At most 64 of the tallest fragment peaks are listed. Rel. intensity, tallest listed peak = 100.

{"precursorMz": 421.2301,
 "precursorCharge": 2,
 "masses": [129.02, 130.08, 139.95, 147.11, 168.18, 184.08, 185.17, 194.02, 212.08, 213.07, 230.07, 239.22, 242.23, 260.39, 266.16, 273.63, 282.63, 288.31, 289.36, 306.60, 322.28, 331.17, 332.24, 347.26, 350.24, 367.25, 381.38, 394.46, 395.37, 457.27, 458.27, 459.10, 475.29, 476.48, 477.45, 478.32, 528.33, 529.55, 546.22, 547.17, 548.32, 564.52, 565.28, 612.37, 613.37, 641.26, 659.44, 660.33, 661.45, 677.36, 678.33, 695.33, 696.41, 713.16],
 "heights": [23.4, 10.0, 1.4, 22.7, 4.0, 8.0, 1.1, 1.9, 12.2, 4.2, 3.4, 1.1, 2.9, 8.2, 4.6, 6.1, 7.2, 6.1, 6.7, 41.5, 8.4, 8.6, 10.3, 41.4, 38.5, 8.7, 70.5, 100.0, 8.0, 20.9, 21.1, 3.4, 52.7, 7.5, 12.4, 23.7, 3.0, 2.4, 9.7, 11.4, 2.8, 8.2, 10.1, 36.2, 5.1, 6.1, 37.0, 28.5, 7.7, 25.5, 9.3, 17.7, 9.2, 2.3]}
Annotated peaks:
ion	m/z
y1	147.11
y3	347.26
y4	475.29
y5	612.37
y5++	306.60
b2	230.07
b3	367.25
b6	695.33
y1-H2O	129.02
y2-H2O	242.23
y4-H2O	457.27
y4-NH3	458.27
b2-H2O	212.08
b3-NH3	350.24
b5-NH3	565.28
b6-H2O	677.36
y4-NH3 isotope	459.10
y4 isotope	476.48
y5 isotope	613.37
Matches:
1. QTHQSLK	99%
Molecular formula: C35H60N12O12 | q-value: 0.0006 | Organism: Bacillus subtilis | Neutral mass: 840.446 Da

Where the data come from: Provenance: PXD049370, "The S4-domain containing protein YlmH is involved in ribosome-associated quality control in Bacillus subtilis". The sample analysed here came from Bacillus subtilis subsp. subtilis str. 168. The study looks for new ribosome rescue factors in Bacillus subtilis and identifies YlmH as a ribosome-associated quality control factor. Proteomics of anti-FLAG pull-downs (YlmH-FLAG, other tagged proteins and an untagged control) confirmed that YlmH co-purifies with 50S ribosomal subunit proteins. Experimental condition: strain: 168; material: cells; medium: LB; extract: anti-FLAG affinity pull-down, in-gel tryptic digest. The proteins had been digested by trypsin. Tandem mass spectra were obtained on Q Exactive Plus. Expect fragment mass errors of up to 0.5 m/z.